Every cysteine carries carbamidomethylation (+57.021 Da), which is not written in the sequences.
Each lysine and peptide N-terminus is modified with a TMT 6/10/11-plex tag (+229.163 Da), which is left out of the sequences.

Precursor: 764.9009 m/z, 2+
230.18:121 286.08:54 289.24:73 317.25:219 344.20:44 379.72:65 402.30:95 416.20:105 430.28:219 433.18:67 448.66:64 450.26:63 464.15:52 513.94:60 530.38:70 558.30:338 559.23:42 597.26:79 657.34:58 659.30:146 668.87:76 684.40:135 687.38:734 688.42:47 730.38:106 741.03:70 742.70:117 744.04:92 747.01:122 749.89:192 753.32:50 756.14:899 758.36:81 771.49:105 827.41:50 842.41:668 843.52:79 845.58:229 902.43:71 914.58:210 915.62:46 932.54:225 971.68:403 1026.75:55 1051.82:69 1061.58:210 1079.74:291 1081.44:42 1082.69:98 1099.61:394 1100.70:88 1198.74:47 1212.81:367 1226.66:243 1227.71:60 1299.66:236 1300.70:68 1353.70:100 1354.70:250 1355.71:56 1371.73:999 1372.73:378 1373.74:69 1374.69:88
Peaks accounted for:
- 450.26: y3 +FQR
- 597.26: y4 +F
- 684.40: y5 +S
- 771.49: y6 +S
- 842.41: y7 +A
- 971.68: y8 +E
- 1099.61: y9 +Q
- 1212.81: y10 +L
- 317.25: b1 +S
- 430.28: b2 +L
- 558.30: b3 +Q
- 687.38: b4 +E
- 758.36: b5 +A
- 845.58: b6 +S
- 932.54: b7 +S
- 1079.74: b8 +F
- 1226.66: b9 +F
- 1354.70: b10 +Q
- 286.08: y2-NH3
- 433.18: y3-NH3
- 753.32: y6-H2O
- 1081.44: y9-H2O
- 827.41: b6-H2O
- 914.58: b7-H2O
- 1061.58: b8-H2O
- 289.24: a1
- 402.30: a2
- 530.38: a3
- 659.30: a4
- 730.38: a5
- 1198.74: a9
- 756.14: prec-H2O 2+
- 559.23: b3 M+1
- 688.42: b4 M+1
- 843.52: y7 M+1
- 1100.70: y9 M+1
- 1227.71: b9 M+1
- 1355.71: b10 M+1
Best match: SLQEASSFFQR (almost certain, 99%)
Mods: only the fixed ones
Precursor mass error: -0.8 ppm
Share of listed intensity explained: 68%
From protein: Proline-rich protein 4 (PRR4, Q16378)
Protein positions: 111-121
Neutral mass: 1527.787 Da
Order not shown by the fragments: none

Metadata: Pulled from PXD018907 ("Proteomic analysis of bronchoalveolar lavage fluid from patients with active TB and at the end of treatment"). The sample comes from Homo sapiens. BALF supernatant filtered, concentrated, albumin/IgG depleted, acetone precipitated, FASP trypsin digestion, TMT 10-plex labelling, pooled, C18 StageTip high-pH fractionation (10 fractions); nanoLC C18, Orbitrap Fusion Lumos, positive DDA SPS-MS3. Conditions of this sample: material: bronchoalveolar lavage fluid supernatant; mixed groups: active TB pretreatment and end of treatment in one TMT set; extract: albumin and IgG depleted, C18 StageTip fractionated peptides; fraction: fraction 7. Cleaved with trypsin. Acquisition details: instrument Orbitrap Fusion Lumos, fragmentation CID. Low-resolution MS/MS; allow 0.5 m/z on fragment masses.